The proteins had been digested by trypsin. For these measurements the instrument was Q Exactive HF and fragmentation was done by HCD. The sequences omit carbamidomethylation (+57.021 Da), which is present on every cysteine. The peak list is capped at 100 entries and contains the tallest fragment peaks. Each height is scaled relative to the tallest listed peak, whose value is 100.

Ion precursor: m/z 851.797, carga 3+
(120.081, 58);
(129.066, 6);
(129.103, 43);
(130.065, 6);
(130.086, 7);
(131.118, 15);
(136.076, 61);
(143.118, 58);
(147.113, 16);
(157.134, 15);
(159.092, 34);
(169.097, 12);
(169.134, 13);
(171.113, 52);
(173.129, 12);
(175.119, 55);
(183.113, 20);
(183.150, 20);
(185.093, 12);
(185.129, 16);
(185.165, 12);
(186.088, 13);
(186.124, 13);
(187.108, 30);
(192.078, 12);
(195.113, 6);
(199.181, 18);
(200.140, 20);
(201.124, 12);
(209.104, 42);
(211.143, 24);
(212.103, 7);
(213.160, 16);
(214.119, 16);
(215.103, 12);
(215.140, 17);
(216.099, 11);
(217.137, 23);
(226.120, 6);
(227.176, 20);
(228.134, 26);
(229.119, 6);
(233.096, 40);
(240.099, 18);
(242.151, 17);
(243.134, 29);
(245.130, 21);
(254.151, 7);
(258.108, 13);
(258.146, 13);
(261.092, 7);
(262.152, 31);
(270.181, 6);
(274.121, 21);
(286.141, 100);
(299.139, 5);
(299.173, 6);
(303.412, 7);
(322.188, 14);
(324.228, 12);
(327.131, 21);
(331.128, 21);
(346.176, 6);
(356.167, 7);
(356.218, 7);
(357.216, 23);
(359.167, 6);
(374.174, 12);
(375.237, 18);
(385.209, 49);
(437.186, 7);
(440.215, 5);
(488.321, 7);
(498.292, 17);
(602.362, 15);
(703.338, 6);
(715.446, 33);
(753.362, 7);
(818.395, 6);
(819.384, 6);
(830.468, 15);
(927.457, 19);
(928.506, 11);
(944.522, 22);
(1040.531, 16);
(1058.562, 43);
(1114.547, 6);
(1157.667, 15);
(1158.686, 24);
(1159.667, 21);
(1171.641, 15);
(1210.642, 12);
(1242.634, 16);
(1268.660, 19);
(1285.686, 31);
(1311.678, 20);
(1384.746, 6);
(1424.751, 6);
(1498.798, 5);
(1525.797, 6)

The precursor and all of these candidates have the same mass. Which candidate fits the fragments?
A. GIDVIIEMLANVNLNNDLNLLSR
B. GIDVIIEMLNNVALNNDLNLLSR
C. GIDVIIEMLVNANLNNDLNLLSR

Choose A, GIDVIIEMLANVNLNNDLNLLSR. Matches (b and y ions) = 17 for A, 15 for B and 15 for C.

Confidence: very high
Ions assigned:
y1: 175.119
y2: 262.152
y3: 375.237
y4: 488.321
y5: 602.362
y6: 715.446
y7: 830.468
y8: 944.522
y9: 1058.562
y10: 1171.641
y11: 1285.686
y12: 1384.746
y13: 1498.798
b2: 171.113
b3: 286.141
b4: 385.209
b5: 498.292
y11-NH3: 1268.660
a2: 143.118
a3: 258.146
a4: 357.216
int. LAN: 299.173
int. IIE: 356.218
int. IEM: 374.174